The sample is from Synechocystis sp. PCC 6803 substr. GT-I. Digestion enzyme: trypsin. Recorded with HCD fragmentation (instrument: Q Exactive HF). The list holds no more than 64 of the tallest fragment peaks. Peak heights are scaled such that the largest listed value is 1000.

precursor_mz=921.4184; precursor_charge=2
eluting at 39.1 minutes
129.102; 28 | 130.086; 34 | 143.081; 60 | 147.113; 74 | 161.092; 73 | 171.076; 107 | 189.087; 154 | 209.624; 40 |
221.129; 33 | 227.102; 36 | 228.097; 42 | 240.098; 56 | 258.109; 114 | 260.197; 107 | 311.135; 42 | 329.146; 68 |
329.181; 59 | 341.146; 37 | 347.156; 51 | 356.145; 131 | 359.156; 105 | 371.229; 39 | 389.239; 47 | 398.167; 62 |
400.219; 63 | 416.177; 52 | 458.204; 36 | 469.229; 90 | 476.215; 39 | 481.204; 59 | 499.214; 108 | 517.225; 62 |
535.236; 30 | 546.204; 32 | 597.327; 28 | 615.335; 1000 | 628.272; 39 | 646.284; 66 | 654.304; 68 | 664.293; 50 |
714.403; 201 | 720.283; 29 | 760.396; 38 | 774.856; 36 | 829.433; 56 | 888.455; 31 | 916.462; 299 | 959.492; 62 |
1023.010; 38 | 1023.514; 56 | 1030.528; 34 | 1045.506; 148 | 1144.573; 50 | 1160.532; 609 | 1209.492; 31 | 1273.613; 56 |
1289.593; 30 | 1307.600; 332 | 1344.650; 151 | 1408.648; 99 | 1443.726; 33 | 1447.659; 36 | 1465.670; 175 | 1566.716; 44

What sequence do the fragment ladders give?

For precursor m/z 921.4184 and charge 2+: neutral mass 1840.822 Da.

The y-ion series, read from the C-terminus, with a start of 19.018 (water plus a proton):
y1 147.113: +128.095 = K
y2 260.197: +113.084 = L/I
y3 389.239: +129.042 = E
y5 615.335: +226.096 = possibly E + P (order not shown)
y6 714.403: +99.068 = V
y7 829.433: +115.030 = D
y8 916.462: +87.029 = S
y9 1045.506: +129.044 = E
y10 1160.532: +115.026 = tentatively D
y11 1307.600: +147.068 = F
y12 1408.648: +101.048 = T
y13 1465.670: +57.022 = G
y14 1566.716: +101.046 = T
Remaining mass between the last y ion and MH+: 275.11 = possibly F + Q, or K + M(+15.99), or M(+15.99) + Q (order not shown)

With a proton (1.007) as the starting point, the b ladder from the N-terminus reads:
b2 189.087: +188.080 = possibly G + M, or S + T (order not shown)
b 535.236: +346.149 = a stretch of undetermined residues

Between the cleavages of b 189.087 and y 1566.716, by the precursor mass: 87.03 = S

The steps fix [gap 188.080]STGTF[gap 115.026]ESDV[gap 226.096]ELK, where a mass stands for residues that they leave open. Any L could be I.

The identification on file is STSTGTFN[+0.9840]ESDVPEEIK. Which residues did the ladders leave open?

Gap 188.080 -> ST (188.080)
Gap 115.026 -> N[+0.9840] (115.027)
Gap 226.096 -> PE (226.095)
Whole peptide: calculated 1840.821 Da, measured 1840.822.

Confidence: 99%
Identified fragments: y1-H2O 129.102 | y1-NH3 130.086 | y1 147.113 | a2 161.092 | b2-H2O 171.076 | b2 189.087 | int. PE 227.102 | b3-H2O 258.109 | y2 260.197 | int. TSTG 347.156 | int. PEE 356.145 | b4-H2O 359.156 | y3-H2O 371.229 | y3 389.239 | b5-H2O 416.177 | int. PEEI 469.229 | b6-H2O 517.225 | b6 535.236 | y5-H2O 597.327 | y5 615.335 | y11++ 654.304 | b7-H2O 664.293 | y6 714.403 | y14-H2O++ 774.856 | y7 829.433 | y8 916.462 | y9 1045.506 | y10 1160.532 | b12-H2O 1209.492 | y11-H2O 1289.593 | y11 1307.600 | y12 1408.648 | y13-H2O 1447.659 | y13 1465.670 | y14 1566.716